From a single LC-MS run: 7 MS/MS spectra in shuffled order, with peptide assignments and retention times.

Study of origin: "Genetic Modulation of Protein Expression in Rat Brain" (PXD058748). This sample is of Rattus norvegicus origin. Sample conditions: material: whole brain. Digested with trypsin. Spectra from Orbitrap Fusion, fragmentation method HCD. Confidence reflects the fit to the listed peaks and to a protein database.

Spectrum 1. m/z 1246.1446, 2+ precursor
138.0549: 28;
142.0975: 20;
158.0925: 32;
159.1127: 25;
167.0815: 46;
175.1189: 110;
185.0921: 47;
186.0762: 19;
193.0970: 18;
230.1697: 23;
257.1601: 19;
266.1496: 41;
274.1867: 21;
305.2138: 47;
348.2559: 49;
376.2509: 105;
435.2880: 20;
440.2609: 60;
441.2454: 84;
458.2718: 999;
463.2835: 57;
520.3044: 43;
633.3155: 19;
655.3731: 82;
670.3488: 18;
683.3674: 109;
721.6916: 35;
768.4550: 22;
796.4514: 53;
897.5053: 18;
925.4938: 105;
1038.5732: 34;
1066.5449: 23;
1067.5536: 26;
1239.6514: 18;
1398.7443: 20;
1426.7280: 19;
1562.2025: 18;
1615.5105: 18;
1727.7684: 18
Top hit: [TMTpro]-ASGYLELSNWPEVAPDPSVR
P(correct): 0.99
Alternative assignments: none found
Peak identities:
  158.0925 y1-NH3
  167.0815 int. PS-H2O
  175.1189 y1
  185.0921 int. PS
  257.1601 y2-NH3
  274.1867 y2
  305.2138 cleaved tag
  348.2559 a1
  376.2509 b1
  435.2880 a2
  440.2609 y4-H2O
  441.2454 y4-NH3
  458.2718 y4
  463.2835 b2
  520.3044 b3
  655.3731 a4
  670.3488 y6
  683.3674 b4
  768.4550 a5
  796.4514 b5
  925.4938 b6
  1038.5732 b7
  1066.5449 y10
  1067.5536 y10 isotope
  1239.6514 b9
Recorded at 78.6 min

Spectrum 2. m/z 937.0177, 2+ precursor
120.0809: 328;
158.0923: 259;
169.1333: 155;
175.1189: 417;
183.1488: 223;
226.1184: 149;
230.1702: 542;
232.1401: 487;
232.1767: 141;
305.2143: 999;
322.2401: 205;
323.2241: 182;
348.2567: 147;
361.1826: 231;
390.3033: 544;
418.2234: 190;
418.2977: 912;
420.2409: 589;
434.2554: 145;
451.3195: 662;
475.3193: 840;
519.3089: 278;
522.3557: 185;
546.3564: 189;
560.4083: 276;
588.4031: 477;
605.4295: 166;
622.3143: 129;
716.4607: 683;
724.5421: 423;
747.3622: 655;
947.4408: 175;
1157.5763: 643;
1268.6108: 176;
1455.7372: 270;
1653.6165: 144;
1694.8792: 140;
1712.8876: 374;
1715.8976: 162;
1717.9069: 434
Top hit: [TMTpro]-LGLQPIAEGLSEEGR
P(correct): 0.99
Alternative assignments: none found
Peak identities:
  158.0923 y1-NH3
  175.1189 y1
  226.1184 int. QP
  232.1401 y2
  305.2143 cleaved tag
  361.1826 y3
  390.3033 a1
  418.2977 b1
  475.3193 b2
  560.4083 a3
  588.4031 b3
  716.4607 b4
  747.3622 y7
  947.4408 y9
  1157.5763 y11
  1268.6108 y12-NH3
  1455.7372 y14
Recorded at 67.7 min

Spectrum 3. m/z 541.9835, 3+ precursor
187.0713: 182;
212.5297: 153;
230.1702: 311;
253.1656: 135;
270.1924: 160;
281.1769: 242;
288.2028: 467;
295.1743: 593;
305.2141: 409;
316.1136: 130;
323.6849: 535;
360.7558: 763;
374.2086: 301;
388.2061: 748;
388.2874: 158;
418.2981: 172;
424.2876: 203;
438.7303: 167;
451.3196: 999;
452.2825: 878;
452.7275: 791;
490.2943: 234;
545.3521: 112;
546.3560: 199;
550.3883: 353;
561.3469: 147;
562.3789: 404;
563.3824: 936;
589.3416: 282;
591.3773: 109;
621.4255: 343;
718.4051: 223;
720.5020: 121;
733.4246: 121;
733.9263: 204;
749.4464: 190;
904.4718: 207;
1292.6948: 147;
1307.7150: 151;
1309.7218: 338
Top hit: [TMTpro]-FHGEEVAVK[TMTpro]
P(correct): 0.99
Alternative assignments: none found
Peak identities:
  187.0713 int. GE
  295.1743 b2^2
  305.2141 cleaved tag
  316.1136 int. GEE
  323.6849 b3^2
  388.2061 b4^2
  424.2876 a1
  451.3196 y1
  452.2825 b1
  452.7275 b5^2
  550.3883 y2
  561.3469 a2
  589.3416 b2
  621.4255 y3
Recorded at 31.8 min

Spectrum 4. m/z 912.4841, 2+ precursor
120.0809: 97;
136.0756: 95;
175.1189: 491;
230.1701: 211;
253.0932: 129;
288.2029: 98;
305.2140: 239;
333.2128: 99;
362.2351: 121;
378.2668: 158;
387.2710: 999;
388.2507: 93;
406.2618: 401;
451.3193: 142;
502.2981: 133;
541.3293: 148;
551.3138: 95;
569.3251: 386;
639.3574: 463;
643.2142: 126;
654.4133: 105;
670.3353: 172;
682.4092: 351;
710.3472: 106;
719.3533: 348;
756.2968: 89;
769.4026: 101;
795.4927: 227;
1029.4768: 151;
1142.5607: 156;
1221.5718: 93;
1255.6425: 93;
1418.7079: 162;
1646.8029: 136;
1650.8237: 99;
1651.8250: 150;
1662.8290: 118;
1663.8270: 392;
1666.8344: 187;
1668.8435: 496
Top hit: [TMTpro]-TYILTC[Carbamidomethyl]EHDVLR
P(correct): 0.99
Alternative assignments: none found
Peak identities:
  136.0756 immonium Y
  175.1189 y1
  253.0932 int. HD
  288.2029 y2
  305.2140 cleaved tag
  378.2668 a1
  387.2710 y3
  406.2618 b1
  502.2981 y4
  541.3293 a2
  551.3138 b2-H2O
  569.3251 b2
  639.3574 y5
  654.4133 a3
  682.4092 b3
  710.3472 b9-H2O^2
  719.3533 b9^2
  795.4927 b4
  1029.4768 y8
  1142.5607 y9
  1255.6425 y10
  1418.7079 y11
Recorded at 48.2 min

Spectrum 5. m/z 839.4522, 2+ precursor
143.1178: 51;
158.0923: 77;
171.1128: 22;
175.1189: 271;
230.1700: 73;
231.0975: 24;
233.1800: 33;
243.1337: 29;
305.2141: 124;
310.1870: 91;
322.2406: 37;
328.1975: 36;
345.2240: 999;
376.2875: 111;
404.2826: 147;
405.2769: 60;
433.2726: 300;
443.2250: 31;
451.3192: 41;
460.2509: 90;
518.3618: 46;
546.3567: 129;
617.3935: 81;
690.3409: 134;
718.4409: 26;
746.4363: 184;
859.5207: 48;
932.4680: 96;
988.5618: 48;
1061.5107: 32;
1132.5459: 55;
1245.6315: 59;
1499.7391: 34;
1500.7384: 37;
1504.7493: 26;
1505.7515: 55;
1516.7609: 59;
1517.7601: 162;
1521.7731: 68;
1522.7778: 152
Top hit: [TMTpro]-QLAELETEDGLR
P(correct): 0.99
Alternative assignments: none found
Peak identities:
  143.1178 int. GL-CO
  158.0923 y1-NH3
  171.1128 int. GL
  175.1189 y1
  231.0975 int. ET
  243.1337 int. EL
  305.2141 cleaved tag
  328.1975 y3-NH3
  345.2240 y3
  405.2769 a1
  433.2726 b1
  443.2250 y4-NH3
  460.2509 y4
  518.3618 a2
  546.3567 b2
  617.3935 b3
  690.3409 y6
  718.4409 a4
  746.4363 b4
  859.5207 b5
  932.4680 y8
  988.5618 b6
  1061.5107 y9
  1132.5459 y10
  1245.6315 y11
Recorded at 51.2 min

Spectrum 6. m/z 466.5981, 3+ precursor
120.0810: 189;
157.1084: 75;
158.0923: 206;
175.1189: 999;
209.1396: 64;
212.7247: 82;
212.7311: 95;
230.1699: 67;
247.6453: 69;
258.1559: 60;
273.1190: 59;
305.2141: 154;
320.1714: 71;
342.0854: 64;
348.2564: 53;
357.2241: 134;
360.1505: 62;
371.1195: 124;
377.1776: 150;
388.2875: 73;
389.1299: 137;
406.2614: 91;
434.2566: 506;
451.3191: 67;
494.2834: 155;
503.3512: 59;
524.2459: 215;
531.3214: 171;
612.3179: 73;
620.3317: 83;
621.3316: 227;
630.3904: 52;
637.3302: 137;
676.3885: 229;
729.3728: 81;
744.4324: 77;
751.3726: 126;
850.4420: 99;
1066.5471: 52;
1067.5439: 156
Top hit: [TMTpro]-SRVNLFSDR
P(correct): 0.99
Alternative assignments: none found
Peak identities:
  120.0810 immonium F
  157.1084 y1-H2O
  158.0923 y1-NH3
  175.1189 y1
  273.1190 y2-NH3
  305.2141 cleaved tag
  360.1505 y3-NH3
  377.1776 y3
  524.2459 y4
  531.3214 b2-NH3
  630.3904 b3-NH3
  637.3302 y5
  744.4324 b4-NH3
  751.3726 y6
  850.4420 y7
Recorded at 17.7 min

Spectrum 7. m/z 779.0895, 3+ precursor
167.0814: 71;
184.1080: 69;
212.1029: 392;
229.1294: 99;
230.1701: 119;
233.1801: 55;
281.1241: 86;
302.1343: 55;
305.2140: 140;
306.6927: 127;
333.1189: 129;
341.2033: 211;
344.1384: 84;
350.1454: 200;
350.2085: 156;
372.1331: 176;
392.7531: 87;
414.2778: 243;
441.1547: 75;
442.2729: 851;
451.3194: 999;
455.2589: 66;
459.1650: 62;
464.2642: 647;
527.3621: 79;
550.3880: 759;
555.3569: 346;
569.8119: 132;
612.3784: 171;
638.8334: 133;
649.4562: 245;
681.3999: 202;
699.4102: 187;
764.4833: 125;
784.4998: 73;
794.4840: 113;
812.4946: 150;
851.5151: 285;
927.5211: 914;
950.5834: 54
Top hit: [TMTpro]-HIGSIDPNC[Carbamidomethyl]SVSDVVK[TMTpro]
P(correct): 0.99
Alternative assignments: none found
Peak identities:
  184.1080 int. PN-CO
  212.1029 int. PN
  302.1343 int. VSD
  305.2140 cleaved tag
  306.6927 b3^2
  341.2033 b4-H2O^2
  350.2085 b4^2
  372.1331 int. PNC[Carbamidomethyl]
  414.2778 a1
  442.2729 b1
  451.3194 y1
  455.2589 b6-H2O^2
  459.1650 int. PNC[Carbamidomethyl]S
  464.2642 b6^2
  527.3621 a2
  550.3880 y2
  555.3569 b2
  569.8119 b8^2
  612.3784 b3
  649.4562 y3
  681.3999 b4-H2O
  699.4102 b4
  764.4833 y4
  784.4998 a5
  794.4840 b5-H2O
  812.4946 b5
  851.5151 y5
  927.5211 b6
  950.5834 y6
Recorded at 47.9 min